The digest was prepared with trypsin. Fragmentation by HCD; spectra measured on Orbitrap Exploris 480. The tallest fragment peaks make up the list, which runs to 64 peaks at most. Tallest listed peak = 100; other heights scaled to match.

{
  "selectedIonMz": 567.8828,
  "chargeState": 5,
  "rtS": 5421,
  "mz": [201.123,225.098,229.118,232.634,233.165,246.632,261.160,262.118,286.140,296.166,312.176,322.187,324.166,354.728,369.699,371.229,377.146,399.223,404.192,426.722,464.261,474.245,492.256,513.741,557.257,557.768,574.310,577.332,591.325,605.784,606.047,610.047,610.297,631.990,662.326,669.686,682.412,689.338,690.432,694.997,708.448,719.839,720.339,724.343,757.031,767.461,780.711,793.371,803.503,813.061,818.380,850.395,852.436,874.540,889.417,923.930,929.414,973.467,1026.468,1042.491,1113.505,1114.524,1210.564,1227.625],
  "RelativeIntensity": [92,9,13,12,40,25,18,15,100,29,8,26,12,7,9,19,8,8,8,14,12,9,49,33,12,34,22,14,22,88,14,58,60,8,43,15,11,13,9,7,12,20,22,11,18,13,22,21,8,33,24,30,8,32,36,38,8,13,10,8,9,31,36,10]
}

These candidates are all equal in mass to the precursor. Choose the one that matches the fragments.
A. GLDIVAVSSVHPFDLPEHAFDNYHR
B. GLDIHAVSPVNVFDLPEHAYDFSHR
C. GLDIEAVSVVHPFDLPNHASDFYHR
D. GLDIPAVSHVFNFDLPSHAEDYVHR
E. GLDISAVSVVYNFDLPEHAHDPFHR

Option: D; peptide: GLDIPAVSHVFNFDLPSHAEDYVHR.

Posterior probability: 99%
Ions assigned:
int. LD-CO	201.123
int. SH	225.098
int. LD	229.118
int. FN	262.118
b3	286.140
y2	312.176
int. VSH	324.166
a4	371.229
int. NFD	377.146
b4	399.223
y10^3	404.192
int. PAVSH	492.256
y8^2	513.741
y9^2	557.257
y4	574.310
int. PAVSHV	591.325
y10^2	605.784
y11^2	662.326
y5	689.338
y17^3	694.997
y12^2	719.839
y12^2 iso1	720.339
y19^3	757.031
y20^3	780.711
y13^2	793.371
y21^3	813.061
y6	818.380
y14^2	850.395
y7	889.417
y15^2	923.930
y16^2	973.467
y8	1026.468
y9	1113.505
y10	1210.564